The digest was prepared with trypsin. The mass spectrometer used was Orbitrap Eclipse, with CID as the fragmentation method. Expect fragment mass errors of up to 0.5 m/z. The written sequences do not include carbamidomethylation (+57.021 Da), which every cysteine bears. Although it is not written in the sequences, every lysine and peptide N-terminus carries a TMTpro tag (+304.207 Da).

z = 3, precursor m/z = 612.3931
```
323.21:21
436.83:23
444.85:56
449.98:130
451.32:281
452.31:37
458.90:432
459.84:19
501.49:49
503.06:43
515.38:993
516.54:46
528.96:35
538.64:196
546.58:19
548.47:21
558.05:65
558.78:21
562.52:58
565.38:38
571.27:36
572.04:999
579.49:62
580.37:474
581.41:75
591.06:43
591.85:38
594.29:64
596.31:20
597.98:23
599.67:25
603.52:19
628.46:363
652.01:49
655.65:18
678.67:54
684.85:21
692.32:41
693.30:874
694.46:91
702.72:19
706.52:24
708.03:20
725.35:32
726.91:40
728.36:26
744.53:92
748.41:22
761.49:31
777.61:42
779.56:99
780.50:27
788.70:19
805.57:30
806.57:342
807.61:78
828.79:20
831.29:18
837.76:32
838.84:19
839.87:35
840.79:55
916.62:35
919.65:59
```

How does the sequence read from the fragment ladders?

Taking the precursor at m/z 612.3931 with its charge of 3+, we get a neutral mass of 1834.157 Da.

Here is the y series, read from the C-terminus and starting from water plus a proton (19.018):
y1 451.32: +432.30 = K(+304.21)
y2 580.37: +129.05 = E
y4 806.57: +226.20 = a gap consistent with E + P, or L/I + L/I
y5 919.65: +113.08 = L/I
From the final y ion to the whole peptide (MH+): 915.51 = a gap, not read here

With a proton (1.007) as the starting point, the b ladder from the N-terminus reads:
b2 565.38: +564.37 = a gap consistent with E + M, or F + L/I, or L/I + M(+15.99), or P + Y, after taking off the terminal +304.21
b4 779.56: +214.18 = a gap consistent with D + V, or L/I + T
b5 916.62: +137.06 = H

The steps fix {564.37}{214.18}HL{226.20}EK, where a mass stands for residues that they leave open. I and L are not distinguished.

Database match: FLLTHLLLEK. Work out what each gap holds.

Gap 564.37 -> (+304.21)-FL (564.360)
Gap 214.18 -> LT (214.132)
Gap 226.20 -> LL (226.168)
Total: 1834.158 Da calculated, 1834.157 Da from the precursor.

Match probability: 0.99
Interpreted peaks: y1 (451.32), y2 (580.37), y4 (806.57), y5 (919.65), y6++ (528.96), y7++ (579.49), b2 (565.38), b4 (779.56), b5 (916.62), b5++ (458.90), b6++ (515.38), b7++ (572.04), b8++ (628.46), b4-H2O (761.49), b5-H2O++ (449.98), b9++ or y3 (693.30), y2 13C (581.41), b4 13C (780.50), y4 13C (807.61)